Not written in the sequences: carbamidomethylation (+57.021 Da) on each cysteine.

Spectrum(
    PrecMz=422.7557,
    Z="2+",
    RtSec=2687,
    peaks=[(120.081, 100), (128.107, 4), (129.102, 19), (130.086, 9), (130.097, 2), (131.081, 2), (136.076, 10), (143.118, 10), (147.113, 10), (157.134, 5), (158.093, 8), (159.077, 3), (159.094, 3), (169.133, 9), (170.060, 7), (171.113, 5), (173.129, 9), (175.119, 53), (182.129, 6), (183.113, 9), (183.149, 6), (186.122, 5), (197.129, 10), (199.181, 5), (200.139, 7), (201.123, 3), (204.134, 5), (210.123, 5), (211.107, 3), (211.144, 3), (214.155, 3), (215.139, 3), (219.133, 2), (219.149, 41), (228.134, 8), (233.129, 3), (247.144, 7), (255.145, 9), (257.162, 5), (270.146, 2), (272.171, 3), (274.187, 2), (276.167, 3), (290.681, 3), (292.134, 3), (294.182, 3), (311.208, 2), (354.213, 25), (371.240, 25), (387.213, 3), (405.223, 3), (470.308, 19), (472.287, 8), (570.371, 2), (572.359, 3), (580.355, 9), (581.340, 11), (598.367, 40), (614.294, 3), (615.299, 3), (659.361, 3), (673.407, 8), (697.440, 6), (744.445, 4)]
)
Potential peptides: {"FVQVPVR": "very high"}
Theoretical neutral mass: 843.4967 Da; Error: +0.2 ppm; Bonds covered: 6 of 6; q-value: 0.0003; Protein: UPF0340 protein TDE_1278 (TDE_1278, Q73N77); Protein positions: 148-154; Organism: Treponema denticola; Residues the ladder does not order: none
Ion assignments: imm F at 120.081 | y(1)-NH3 at 158.093 | internal VP-CO at 169.133 | y(1) at 175.119 | internal VP at 197.129 | internal VQ-CO at 200.139 | a(2) at 219.149 | internal VQ at 228.134 | b(2) at 247.144 | y(2)-NH3 at 257.162 | y(2) at 274.187 | y(3)-NH3 at 354.213 | y(3) at 371.240 | y(4) at 470.308 | y(5)-NH3 at 581.340 | y(5) at 598.367 | y(6) at 697.440

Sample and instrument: Derived from Treponema denticola ATCC 35405. The sample: strain: ATCC 35405. enzyme=trypsin. MS used: Q Exactive.